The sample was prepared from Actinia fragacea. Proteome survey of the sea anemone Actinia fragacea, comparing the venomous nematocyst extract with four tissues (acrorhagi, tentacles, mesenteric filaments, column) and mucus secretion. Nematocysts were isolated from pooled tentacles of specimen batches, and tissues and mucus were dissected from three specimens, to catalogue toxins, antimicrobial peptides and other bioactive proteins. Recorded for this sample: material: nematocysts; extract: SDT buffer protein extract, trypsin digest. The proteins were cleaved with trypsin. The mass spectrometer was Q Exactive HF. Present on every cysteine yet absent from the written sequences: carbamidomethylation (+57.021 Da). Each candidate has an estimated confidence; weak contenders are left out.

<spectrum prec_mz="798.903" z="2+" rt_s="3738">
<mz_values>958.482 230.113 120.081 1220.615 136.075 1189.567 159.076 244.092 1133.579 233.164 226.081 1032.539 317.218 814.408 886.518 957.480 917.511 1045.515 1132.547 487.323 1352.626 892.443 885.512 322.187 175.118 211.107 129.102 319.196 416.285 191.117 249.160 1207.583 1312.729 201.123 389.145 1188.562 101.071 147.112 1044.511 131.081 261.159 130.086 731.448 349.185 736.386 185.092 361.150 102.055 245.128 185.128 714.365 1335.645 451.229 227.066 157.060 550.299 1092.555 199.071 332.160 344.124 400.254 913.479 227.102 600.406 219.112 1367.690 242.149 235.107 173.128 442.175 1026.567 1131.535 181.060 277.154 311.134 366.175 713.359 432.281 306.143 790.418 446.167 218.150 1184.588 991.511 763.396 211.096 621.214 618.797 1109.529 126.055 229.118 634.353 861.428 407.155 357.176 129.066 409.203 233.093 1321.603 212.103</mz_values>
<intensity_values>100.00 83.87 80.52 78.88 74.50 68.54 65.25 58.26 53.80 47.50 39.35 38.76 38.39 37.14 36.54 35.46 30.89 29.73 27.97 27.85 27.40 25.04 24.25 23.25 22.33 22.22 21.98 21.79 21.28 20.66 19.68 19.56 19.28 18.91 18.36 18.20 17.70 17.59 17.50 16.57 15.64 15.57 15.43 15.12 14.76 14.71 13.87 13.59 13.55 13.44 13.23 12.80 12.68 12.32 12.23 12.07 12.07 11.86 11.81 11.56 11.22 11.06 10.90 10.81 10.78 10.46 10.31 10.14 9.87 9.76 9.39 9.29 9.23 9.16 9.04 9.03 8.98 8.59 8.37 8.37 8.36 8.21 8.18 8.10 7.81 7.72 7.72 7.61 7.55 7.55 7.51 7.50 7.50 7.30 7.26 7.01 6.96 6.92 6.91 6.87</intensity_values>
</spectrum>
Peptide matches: {"SAAFSTDGEMLAVGLK": "99%"}
Measured neutral mass: 1595.791 Da
Ions assigned:
y_1 +K	147.112
y_3 +GL	317.218
y_4 +V	416.285
y_5 +A	487.323
y_6 +L	600.406
y_7 +M	731.448
y_9 +GE	917.511
y_10 +D	1032.539
y_11 +T	1133.579
y_12 +S	1220.615
y_13 +F	1367.690
b_2 +SA	159.076
b_3 +A	230.113
y_1-H2O	129.102
y_1-NH3	130.086
b_3-H2O	212.103
a_2	131.081
int(AFS)	306.143
imm(E)	102.055
imm(F)	120.081
Looks chimeric with: ENYGSSPFYVEFR (2+), giving y_1 175.118, b_2 244.092, y_2 322.187, b_3 407.155, y_3 451.229, y_4 550.299, y_5 713.359, y_7 957.480, y_8 1044.511, y_10 1188.562